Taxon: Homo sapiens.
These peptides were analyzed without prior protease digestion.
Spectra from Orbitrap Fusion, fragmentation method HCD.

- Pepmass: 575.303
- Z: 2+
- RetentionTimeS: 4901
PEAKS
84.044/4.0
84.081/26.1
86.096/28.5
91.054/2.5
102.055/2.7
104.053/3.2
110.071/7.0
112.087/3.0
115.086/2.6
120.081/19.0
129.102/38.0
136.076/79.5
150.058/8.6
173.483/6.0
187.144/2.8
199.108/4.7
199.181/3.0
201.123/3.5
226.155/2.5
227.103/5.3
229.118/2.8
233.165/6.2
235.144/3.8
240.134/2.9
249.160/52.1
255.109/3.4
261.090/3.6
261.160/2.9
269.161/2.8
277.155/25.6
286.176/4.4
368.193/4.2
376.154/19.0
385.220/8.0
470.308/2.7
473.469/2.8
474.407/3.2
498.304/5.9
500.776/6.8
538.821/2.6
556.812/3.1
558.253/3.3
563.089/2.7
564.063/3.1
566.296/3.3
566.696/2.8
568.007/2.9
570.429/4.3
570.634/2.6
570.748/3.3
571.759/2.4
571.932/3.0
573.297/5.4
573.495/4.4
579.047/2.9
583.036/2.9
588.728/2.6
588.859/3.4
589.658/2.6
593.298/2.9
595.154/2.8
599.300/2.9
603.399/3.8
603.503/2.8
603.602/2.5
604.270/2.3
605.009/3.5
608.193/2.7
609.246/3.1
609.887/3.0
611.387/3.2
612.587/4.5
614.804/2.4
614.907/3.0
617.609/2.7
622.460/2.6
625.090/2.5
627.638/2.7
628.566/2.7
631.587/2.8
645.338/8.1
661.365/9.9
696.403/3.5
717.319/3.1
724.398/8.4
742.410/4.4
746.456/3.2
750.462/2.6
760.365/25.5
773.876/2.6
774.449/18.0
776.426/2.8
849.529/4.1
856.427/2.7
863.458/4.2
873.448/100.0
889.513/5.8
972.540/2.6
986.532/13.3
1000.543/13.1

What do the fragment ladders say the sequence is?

Precursor (2+) at m/z 575.303: neutral mass 1148.591 Da.

The y ladder begins at 19.018 (water plus a proton) and is read from the C-terminus:
y1 150.058: +131.040 = M
y3 376.154: +226.096 = perhaps E + P (order unknown)
y5 645.338: +269.184 = perhaps L/I + R (order unknown)
y6 760.365: +115.027 = D
y7 873.448: +113.083 = L/I
y8 986.532: +113.084 = L/I
Beyond the last y ion, up to the whole peptide (MH+): 163.07 = Y

We read the b series from the N-terminus, starting from a proton (1.007):
b2 277.155: +276.148 = perhaps L/I + Y (order unknown)
b 661.365: +384.210 = unidentified residues
b 774.449: +113.084 = L/I
b 1000.543: +226.094 = perhaps E + P (order unknown)
Between the last b ion and the whole peptide (MH+ - H2O): 131.05 = M

Given the precursor mass, the b ion at 661.365 and the y ion at 645.338 break bonds that are 156.10 apart: R

Together the steps give YLLDRL[226.094 Da]M, with each open stretch written as its mass. L = Leu or Ile.

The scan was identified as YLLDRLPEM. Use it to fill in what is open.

PE weighs 226.095, for the gap of 226.094.
Whole peptide: calculated 1148.590 Da, measured 1148.591.

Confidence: firm, 99%
What each peak is: 84.044 (Imm-E-H2O); 86.096 (Imm-L/I); 102.055 (Imm-E); 104.053 (Imm-M); 112.087 (Imm-R-NH3); 136.076 (Imm-Y); 150.058 (y1); 199.108 (internal-PE-CO); 201.123 (internal-LD-CO); 227.103 (internal-PE); 229.118 (internal-LD); 249.160 (a2); 261.090 (y2-H2O); 277.155 (b2); 376.154 (y3); 385.220 (internal-LDR); 498.304 (internal-LLDR); 500.776 (b8 2+); 566.296 (precursor-H2O 2+); 645.338 (y5); 661.365 (b5); 746.456 (a6); 760.365 (y6); 774.449 (b6); 856.427 (y7-NH3); 873.448 (y7); 986.532 (y8); 1000.543 (b8)